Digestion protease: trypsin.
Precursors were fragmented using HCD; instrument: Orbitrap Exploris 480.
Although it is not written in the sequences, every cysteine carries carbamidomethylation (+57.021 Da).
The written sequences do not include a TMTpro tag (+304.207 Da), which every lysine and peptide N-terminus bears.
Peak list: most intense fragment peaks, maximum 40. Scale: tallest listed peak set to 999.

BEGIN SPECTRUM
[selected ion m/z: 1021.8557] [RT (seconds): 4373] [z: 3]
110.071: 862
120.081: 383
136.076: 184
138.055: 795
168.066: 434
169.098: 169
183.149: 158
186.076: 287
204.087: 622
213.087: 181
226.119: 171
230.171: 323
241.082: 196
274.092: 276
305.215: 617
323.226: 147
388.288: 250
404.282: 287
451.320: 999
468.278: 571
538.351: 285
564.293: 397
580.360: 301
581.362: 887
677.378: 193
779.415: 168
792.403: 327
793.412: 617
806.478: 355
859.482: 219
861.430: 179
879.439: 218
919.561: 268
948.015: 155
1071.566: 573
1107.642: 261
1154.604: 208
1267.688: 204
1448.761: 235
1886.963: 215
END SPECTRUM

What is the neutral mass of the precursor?
Result 3062.545 Da; calc: (m/z − 1.00728) × 3.

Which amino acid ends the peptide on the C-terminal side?
Residue: lysine (K).

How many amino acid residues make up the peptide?
22 residues long.

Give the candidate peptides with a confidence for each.
YLPGAITSPDEHILT(ph)PDSSFSK - 99%

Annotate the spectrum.
ion	m/z
imm. H	110.071
imm. F	120.081
imm. Y	136.076
int(PD)	213.087
int(PGA)	226.119
intact tag	305.215
y1+	451.320
b1+	468.278
y2+	538.351
b2+	581.362
b12++	793.412
b5+	806.478
y5+	859.482
b6+	919.561
b15-H3PO4++	948.015
y7+	1071.566
b8+	1107.642
y8-H3PO4+	1154.604
y9-H3PO4+	1267.688
b11+	1448.761